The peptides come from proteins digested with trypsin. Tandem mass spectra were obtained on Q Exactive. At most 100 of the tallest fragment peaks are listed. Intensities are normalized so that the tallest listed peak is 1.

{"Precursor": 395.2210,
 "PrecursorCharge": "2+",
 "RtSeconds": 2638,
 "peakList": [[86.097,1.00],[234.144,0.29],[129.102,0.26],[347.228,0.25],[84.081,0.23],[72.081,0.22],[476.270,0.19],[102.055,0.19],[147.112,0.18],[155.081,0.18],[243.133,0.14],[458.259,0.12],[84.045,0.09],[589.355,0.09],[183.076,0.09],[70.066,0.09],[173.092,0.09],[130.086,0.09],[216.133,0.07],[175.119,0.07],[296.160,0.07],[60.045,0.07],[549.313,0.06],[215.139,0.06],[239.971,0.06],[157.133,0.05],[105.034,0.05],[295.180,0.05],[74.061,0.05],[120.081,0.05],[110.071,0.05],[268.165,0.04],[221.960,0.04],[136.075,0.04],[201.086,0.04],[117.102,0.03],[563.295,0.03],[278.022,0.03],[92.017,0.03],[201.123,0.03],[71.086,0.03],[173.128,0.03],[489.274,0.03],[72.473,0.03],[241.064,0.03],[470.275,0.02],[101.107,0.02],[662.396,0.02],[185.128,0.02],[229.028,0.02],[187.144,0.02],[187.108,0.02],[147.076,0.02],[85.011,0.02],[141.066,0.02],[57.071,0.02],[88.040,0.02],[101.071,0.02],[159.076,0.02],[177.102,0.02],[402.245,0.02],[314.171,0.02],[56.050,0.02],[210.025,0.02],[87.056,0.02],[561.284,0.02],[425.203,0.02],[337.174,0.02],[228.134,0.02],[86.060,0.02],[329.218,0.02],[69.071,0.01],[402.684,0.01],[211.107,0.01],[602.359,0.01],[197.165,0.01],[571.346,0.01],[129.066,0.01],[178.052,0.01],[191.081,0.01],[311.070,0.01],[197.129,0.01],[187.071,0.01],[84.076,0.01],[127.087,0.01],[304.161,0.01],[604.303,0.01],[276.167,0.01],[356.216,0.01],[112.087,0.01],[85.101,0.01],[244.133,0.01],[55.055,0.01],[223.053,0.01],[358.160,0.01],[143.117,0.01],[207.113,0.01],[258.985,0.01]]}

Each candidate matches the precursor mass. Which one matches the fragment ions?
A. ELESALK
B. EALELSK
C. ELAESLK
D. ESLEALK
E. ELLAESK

The peptide is EALELSK (B). b and y ions with a match: 2 for A, 8 for B, 5 for C, 1 for D and 4 for E.

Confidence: confident
Peak assignments: immonium S (60.045); immonium E-H2O (84.045); immonium K-NH3 (84.081); immonium L/I (86.097); immonium K (101.107); a_1 (102.055); y_1-H2O (129.102); y_1-NH3 (130.086); y_1 (147.112); internal AL-CO (157.133); a_2 (173.092); internal LS-CO (173.128); b_2-H2O (183.076); internal AL (185.128); b_2 (201.086); internal LS (201.123); internal LE-CO (215.139); y_2-H2O (216.133); y_2 (234.144); internal LE (243.133); y_5++ (295.180); b_3-H2O (296.160); b_3 (314.171); y_3-H2O (329.218); y_3 (347.228); internal LEL (356.216); b_4-H2O (425.203); y_4-H2O (458.259); y_4 (476.270); y_5-H2O (571.346); y_5 (589.355)